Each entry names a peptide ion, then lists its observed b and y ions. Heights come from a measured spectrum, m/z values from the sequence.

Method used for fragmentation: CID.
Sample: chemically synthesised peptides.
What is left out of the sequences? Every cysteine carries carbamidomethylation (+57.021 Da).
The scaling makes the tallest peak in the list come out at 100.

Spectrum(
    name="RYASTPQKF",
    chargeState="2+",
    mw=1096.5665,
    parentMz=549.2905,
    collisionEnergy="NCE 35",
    data=[(166.0863, 2, "y1"), (239.6241, 2, "b4(2+)"), (294.1812, 18, "y2"), (320.1717, 2, "b2"), (354.1898, 14, "y6(2+)"), (391.2088, 3, "b3"), (466.7511, 6, "b8(2+)"), (478.2408, 6, "b4"), (519.2925, 19, "y4"), (579.2885, 68, "b5"), (620.3402, 1, "y5"), (676.3413, 1, "b6"), (707.3723, 1, "y6"), (804.3999, 100, "b7"), (932.4948, 6, "b8"), (941.4727, 2, "y8")]
)

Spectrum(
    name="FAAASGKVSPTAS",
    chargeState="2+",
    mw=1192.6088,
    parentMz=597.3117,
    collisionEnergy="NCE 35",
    data=[(219.1128, 15, "b2"), (290.1499, 25, "b3"), (345.1951, 1, "y7(2+)"), (361.1870, 20, "b4"), (375.1874, 43, "y4"), (410.2216, 3, "b9(2+)"), (417.2218, 6, "y9(2+)"), (448.2191, 14, "b5"), (452.7404, 1, "y10(2+)"), (462.2195, 21, "y5"), (488.2589, 17, "y11(2+)"), (505.2405, 7, "b6"), (509.2718, 20, "b11(2+)"), (523.7775, 8, "y12(2+)"), (544.7904, 100, "b12(2+)"), (561.2878, 14, "y6"), (633.3355, 14, "b7"), (689.3828, 6, "y7"), (732.4039, 24, "b8"), (746.4043, 41, "y8"), (819.4359, 62, "b9"), (833.4363, 61, "y9"), (904.4734, 33, "y10"), (975.5106, 27, "y11"), (1017.5364, 11, "b11"), (1046.5476, 1, "y12")]
)

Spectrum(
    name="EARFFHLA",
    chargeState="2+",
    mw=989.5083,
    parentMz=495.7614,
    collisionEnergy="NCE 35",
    data=[(201.0870, 2, "b2"), (203.1390, 5, "y2"), (340.1979, 3, "y3"), (357.1881, 2, "b3"), (394.6956, 41, "b6(2+)"), (395.7216, 19, "y6(2+)"), (431.2401, 7, "y7(2+)"), (451.2376, 100, "b7(2+)"), (487.2664, 18, "y4"), (634.3348, 2, "y5"), (651.3250, 5, "b5"), (788.3839, 22, "b6"), (790.4359, 2, "y6")]
)